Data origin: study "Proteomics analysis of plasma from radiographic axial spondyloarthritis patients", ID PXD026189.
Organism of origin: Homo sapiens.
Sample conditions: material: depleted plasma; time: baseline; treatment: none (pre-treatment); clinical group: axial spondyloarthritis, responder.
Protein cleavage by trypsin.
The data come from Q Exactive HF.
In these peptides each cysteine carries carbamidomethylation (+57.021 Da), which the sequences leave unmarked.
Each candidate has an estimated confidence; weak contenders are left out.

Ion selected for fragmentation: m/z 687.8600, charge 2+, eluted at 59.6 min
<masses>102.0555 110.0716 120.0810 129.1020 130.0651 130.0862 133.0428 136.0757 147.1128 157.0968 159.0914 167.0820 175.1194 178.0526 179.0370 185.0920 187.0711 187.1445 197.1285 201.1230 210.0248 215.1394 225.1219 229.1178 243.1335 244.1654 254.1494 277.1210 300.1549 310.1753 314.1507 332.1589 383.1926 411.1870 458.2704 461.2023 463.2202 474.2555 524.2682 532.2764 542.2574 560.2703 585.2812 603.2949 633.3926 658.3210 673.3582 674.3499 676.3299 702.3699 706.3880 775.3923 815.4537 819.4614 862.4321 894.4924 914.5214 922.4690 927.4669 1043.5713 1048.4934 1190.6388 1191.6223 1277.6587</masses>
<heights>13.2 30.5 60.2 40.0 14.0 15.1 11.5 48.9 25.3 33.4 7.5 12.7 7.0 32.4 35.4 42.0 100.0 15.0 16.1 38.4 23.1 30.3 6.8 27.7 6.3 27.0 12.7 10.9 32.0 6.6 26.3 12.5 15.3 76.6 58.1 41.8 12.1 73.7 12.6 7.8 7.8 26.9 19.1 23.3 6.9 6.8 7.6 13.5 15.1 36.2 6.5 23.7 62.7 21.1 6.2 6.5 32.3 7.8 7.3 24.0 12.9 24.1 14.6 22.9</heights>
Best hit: PSFEVIVEPTEK
Certainty: 0.99
Molecular formula: C63H99N13O21
Mass error: -1.7 ppm
Share of listed intensity explained: 49%
Protein: Complement C3 (C3, P01024)
Residues: 230-241
Protein's organism: Homo sapiens
Termini: one end was not made by the enzyme
Order not shown by the fragments: P9-E11
Fragment ions: imm. E = 102.06; imm. F = 120.08; y1-H2O = 129.10; y1-NH3 = 130.09; y1 = 147.11; a2 = 157.10; b2-H2O = 167.08; b2 = 185.09; EV-CO internal = 201.12; EV internal = 229.12; b3-H2O = 314.15; b3 = 332.16; b4 = 461.20; SFEV internal = 463.22; y4 = 474.26; a5 = 532.28; b5-H2O = 542.26; b5 = 560.27; y5-H2O = 585.28; y5 = 603.29; b6 = 673.36; y6 = 702.37; y7 = 815.45; y8 = 914.52; y9 = 1043.57; y10 = 1190.64; y11 = 1277.66